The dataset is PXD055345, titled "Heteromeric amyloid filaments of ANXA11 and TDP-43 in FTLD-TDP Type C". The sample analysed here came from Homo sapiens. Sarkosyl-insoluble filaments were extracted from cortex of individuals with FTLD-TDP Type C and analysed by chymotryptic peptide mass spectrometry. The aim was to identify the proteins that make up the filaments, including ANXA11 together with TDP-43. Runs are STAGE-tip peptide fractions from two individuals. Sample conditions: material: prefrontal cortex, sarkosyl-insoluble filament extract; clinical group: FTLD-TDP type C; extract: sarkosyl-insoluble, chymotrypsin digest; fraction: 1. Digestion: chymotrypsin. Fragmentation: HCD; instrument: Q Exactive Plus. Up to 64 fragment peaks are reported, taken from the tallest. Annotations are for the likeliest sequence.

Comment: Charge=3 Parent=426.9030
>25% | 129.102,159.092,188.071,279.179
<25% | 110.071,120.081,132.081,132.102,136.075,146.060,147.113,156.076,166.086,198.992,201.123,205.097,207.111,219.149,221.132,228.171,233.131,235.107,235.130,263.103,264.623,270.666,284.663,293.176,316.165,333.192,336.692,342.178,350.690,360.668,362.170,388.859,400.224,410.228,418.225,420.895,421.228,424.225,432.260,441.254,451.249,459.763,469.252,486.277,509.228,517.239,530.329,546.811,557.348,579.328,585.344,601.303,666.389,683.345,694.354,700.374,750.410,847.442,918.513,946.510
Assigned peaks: 205.10: y1; 333.19: y2; 432.26: y3; 579.33: y4; 694.35: y5; 486.28: b4; 585.34: b5; 293.18: b5²⁺; 700.37: b6; 350.69: b6²⁺; 847.44: b7; 424.23: b7²⁺; 946.51: b8; 316.17: y2-NH3; 469.25: b4-NH3; 235.13: b4-NH3²⁺; 284.66: b5-NH3²⁺; 683.35: b6-NH3; 342.18: b6-NH3²⁺; 557.35: a5; 918.51: a8; 420.90: parent-H2O³⁺; 421.23: parent-NH3³⁺; 362.17: VDF internal; 120.08: imm F; 159.09: imm W
Rank 1: RKSNVDFVKW (confidence 99%)
Mods: none
Molecular formula: C59H91N17O15
Intensity explained: 40%
Protein match: Heat shock 70 kDa protein 12A (HSPA12A, O43301)